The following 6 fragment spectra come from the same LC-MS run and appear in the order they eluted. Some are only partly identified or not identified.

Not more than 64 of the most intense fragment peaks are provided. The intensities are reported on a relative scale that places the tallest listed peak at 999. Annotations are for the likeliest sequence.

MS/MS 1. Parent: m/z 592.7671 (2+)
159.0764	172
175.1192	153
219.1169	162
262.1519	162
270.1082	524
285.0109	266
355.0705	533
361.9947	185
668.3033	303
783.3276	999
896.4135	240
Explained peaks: 175.1192 -> y1 +R | 262.1519 -> y2 +S | 668.3033 -> y5 +NYE | 783.3276 -> y6 +D | 896.4135 -> y7 +I | 159.0764 -> b2 +AS | 270.1082 -> b3-H2O
Suggested sequence: ASEIDNYESR at M+1, probability 99%

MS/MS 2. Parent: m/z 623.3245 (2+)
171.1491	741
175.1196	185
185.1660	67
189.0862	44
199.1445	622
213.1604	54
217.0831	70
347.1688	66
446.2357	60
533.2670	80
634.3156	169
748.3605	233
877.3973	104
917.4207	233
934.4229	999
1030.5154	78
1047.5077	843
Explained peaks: none made
Suggested sequence: unidentified

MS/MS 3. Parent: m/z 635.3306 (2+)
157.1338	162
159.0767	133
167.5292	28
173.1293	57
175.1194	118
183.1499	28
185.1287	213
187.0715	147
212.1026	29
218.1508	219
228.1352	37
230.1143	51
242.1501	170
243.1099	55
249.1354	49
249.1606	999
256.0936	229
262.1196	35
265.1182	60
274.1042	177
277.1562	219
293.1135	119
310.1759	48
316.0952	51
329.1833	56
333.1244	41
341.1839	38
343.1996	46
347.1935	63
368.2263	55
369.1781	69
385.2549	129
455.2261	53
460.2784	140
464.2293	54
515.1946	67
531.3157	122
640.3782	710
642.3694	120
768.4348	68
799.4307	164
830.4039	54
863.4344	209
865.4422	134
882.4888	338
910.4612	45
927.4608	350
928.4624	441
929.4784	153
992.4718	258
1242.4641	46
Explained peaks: 175.1194 -> y1 +R | 385.2549 -> y3 +PL | 640.3782 -> y6 +PSA | 768.4348 -> y7 +Q | 882.4888 -> y8 +N | 187.0715 -> b2 +DA | 274.1042 -> b3 +S | 368.2263 -> y3-NH3 | 865.4422 -> y8-NH3 | 256.0936 -> b3-H2O | 369.1781 -> b4-H2O | 159.0767 -> a2
Suggested sequence: DASINQPSAPLR at M+1, probability 90%

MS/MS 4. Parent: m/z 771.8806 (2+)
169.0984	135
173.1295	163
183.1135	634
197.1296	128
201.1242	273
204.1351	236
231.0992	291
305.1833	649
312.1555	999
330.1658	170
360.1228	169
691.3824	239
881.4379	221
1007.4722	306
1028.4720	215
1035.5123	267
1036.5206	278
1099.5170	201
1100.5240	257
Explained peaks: 204.1351 -> y2 +GK | 305.1833 -> y3 +T | 881.4379 -> y8 | 1028.4720 -> y9 +M(ox) | 1099.5170 -> y10 +A | 201.1242 -> b2 +VT | 330.1658 -> b3 +E | 1035.5123 -> y10-CH4SO | 183.1135 -> b2-H2O | 312.1555 -> b3-H2O | 173.1295 -> a2 | 231.0992 -> int TE | 1036.5206 -> y10-CH4SO isotope | 1100.5240 -> y10 isotope
Suggested sequence: VTELAM(ox)GENYITGK at M+1, probability 99%

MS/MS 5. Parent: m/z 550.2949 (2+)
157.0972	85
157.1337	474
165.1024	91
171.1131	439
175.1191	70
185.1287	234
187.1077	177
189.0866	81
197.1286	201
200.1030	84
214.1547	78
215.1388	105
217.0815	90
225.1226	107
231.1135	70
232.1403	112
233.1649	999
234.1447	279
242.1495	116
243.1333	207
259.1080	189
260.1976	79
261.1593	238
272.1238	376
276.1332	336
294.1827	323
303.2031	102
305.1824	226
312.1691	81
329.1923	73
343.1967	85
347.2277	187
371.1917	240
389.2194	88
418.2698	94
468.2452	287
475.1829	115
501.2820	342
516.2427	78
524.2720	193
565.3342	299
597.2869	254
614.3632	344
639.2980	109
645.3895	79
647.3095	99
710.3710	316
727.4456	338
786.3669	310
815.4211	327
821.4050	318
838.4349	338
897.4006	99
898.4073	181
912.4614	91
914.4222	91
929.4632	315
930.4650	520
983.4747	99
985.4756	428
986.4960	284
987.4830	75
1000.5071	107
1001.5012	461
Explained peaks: 234.1447 -> y2 +SK | 305.1824 -> y3 +A | 468.2452 -> y4 +Y | 597.2869 -> y5 +E | 710.3710 -> y6 +I | 838.4349 -> y7 +Q | 261.1593 -> b2 +IF | 389.2194 -> b3 +Q | 821.4050 -> y7-NH3 | 233.1649 -> a2 | 371.1917 -> int QIE
Suggested sequence: IFQIEYASK at M+1, probability 99%

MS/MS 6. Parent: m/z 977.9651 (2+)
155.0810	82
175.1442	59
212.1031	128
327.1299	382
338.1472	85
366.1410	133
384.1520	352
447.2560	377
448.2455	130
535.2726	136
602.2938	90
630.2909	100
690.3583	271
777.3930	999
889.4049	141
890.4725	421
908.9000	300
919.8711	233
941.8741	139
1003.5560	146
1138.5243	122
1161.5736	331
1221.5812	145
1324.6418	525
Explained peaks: 448.2455 -> y4 | 535.2726 -> y5 +S | 1161.5736 -> y11 | 1324.6418 -> y12 +Y | 155.0810 -> b2 +GP | 212.1031 -> b3 +G | 384.1520 -> b5 +GD | 630.2909 -> b7 +FV | 366.1410 -> b5-H2O | 602.2938 -> a7 | 327.1299 -> int PGGD
Suggested sequence: GPGGDFVYGNLNDLSTAEK at M+1, probability 90%

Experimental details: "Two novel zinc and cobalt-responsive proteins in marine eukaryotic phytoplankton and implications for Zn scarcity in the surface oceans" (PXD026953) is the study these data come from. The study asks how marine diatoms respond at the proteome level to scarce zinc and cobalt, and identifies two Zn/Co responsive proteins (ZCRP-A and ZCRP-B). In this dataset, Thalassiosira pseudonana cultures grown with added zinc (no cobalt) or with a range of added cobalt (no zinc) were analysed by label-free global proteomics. Sample details: organism: Thalassiosira pseudonana; strain: CCMP1335; material: whole cells; treatment: cobalt added (no zinc); time: log phase; medium: EDTA-buffered trace metal seawater medium. The sample was digested using trypsin. Acquired on Q Exactive.